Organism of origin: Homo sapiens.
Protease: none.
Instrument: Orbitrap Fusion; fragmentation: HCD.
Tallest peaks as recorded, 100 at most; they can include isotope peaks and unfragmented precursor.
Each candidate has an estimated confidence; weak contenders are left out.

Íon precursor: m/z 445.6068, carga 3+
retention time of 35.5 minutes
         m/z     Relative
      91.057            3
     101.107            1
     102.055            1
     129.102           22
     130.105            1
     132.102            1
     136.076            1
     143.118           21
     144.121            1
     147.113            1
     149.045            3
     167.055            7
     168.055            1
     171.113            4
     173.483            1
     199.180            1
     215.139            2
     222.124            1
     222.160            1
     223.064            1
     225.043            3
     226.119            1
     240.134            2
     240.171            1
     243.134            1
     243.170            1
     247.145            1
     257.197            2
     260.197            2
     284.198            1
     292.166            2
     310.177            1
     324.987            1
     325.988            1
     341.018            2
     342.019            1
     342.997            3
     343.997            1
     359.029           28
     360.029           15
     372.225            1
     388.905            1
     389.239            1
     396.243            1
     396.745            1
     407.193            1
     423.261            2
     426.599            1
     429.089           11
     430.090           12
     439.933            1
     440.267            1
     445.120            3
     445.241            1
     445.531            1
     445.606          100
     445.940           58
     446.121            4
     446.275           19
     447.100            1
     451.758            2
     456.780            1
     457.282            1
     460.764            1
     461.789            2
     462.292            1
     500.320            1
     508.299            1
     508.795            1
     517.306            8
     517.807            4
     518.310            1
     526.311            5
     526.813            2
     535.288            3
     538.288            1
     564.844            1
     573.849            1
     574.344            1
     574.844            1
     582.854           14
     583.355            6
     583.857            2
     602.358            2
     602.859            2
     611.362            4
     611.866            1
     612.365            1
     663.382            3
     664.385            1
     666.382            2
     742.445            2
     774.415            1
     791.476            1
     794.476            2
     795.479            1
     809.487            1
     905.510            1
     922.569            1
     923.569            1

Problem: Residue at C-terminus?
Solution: Leucine or isoleucine, symbol L/I.

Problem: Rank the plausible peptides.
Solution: GLLEKKKDYKL, 99%

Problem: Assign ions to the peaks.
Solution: 132.102 y1, 260.197 y2, 423.261 y3, 538.288 y4, 666.382 y5, 794.476 y6, 922.569 y7, 461.789 y7 2+, 526.311 y8 2+, 582.854 y9 2+, 388.905 y9 3+, 426.599 y10 3+, 171.113 b2, 284.198 b3, 456.780 b8 2+, 602.358 b10 2+, 243.170 y2-NH3, 517.306 y8-H2O 2+, 573.849 y9-H2O 2+, 574.344 y9-NH3 2+, 143.118 a2, 439.933 parent-NH3 3+, 445.606 parent 3+, 372.225 internal KKD, 407.193 internal KDY, 500.320 internal KKKD, 535.288 internal KKDY, 101.107 imm. K, 102.055 imm. E, 136.076 imm. Y, 144.121 a2 isotope, 389.239 y9 3+ isotope, 440.267 parent-NH3 3+ isotope, 445.940 parent 3+ isotope, 446.275 parent 3+ 2nd isotope, 457.282 b8 2+ isotope, 462.292 y7 2+ isotope, 517.807 y8-H2O 2+ isotope, 518.310 y8-H2O 2+ 2nd isotope, 526.813 y8 2+ isotope, 574.844 y9-NH3 2+ isotope, 583.355 y9 2+ isotope, 583.857 y9 2+ 2nd isotope, 602.859 b10 2+ isotope, 795.479 y6 isotope, 923.569 y7 isotope